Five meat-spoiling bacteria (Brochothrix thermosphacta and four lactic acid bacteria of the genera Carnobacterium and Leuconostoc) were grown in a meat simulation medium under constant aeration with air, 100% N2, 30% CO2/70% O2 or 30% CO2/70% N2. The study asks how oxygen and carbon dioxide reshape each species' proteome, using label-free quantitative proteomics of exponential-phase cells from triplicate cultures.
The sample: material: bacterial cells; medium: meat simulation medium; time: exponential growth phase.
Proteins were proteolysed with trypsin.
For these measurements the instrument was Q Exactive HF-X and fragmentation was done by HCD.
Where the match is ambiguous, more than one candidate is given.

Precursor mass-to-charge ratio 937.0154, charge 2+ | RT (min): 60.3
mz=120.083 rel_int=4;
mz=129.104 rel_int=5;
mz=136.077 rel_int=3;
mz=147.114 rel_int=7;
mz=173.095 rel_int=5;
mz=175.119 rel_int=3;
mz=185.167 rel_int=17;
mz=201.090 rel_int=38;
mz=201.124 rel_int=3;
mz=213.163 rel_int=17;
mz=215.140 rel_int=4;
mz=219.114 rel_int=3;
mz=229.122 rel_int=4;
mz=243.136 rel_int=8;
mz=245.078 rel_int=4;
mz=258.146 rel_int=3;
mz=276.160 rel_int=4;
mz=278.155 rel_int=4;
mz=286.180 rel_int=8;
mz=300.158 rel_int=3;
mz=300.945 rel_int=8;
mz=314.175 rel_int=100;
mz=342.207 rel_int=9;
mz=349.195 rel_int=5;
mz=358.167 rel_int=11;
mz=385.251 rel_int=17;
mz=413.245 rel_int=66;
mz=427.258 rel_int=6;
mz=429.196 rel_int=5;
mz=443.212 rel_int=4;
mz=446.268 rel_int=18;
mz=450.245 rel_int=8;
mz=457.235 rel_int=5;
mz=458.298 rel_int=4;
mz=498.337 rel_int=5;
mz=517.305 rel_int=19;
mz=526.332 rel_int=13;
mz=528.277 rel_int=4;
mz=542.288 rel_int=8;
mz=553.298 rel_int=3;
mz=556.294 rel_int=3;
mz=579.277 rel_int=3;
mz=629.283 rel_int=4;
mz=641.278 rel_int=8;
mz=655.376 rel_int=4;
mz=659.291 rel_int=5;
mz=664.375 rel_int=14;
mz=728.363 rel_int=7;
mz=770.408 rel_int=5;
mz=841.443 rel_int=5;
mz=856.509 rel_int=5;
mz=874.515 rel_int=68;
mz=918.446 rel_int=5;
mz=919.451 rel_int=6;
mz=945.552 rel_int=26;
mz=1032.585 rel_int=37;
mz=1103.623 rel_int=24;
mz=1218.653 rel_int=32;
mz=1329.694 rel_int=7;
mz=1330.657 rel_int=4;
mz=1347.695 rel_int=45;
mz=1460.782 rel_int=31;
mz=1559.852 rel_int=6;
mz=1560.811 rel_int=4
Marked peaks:
y1 147.114
y2 276.160
y4 446.268
y5 517.305
y6 664.375
y8 874.515
y9 945.552
y10 1032.585
y11 1103.623
y12 1218.653
y13 1347.695
y14 1460.782
y15 1559.852
b2 201.090
b3 314.175
b4 413.245
b5 526.332
b6 655.376
b7 770.408
b8 841.443
y1-18 129.104
y2-18 258.146
y8-18 856.509
y13-18 1329.694
a2 173.095
a3 286.180
a4 385.251
a5 498.337
internal IV-28 185.167
internal IV 213.163
internal EI-28 215.140
internal FA 219.114
internal EI 243.136
internal GLE 300.158
internal EIV 342.207
internal IED 358.167
internal VIED 457.235
Imm-F 120.083
Top candidate: AEIVIEDASAPLFAGLEK
Match confidence: 99%
Modifications: none
Formula: C85H137N19O28
Monoisotopic mass: 1871.9880 Da
Precursor error: +15.0 ppm
Share of listed intensity explained: 85%
Cleavages seen: 14 of 17
Protein match: GMP synthase [glutamine-hydrolyzing] (guaA, A0AAW9K3B7)
Position in protein: 114-131
Organism: Carnobacterium maltaromaticum
Precursor neutral mass: 1872.016 Da
Order not shown by the fragments: A1-E2, P11-L12, G15-L16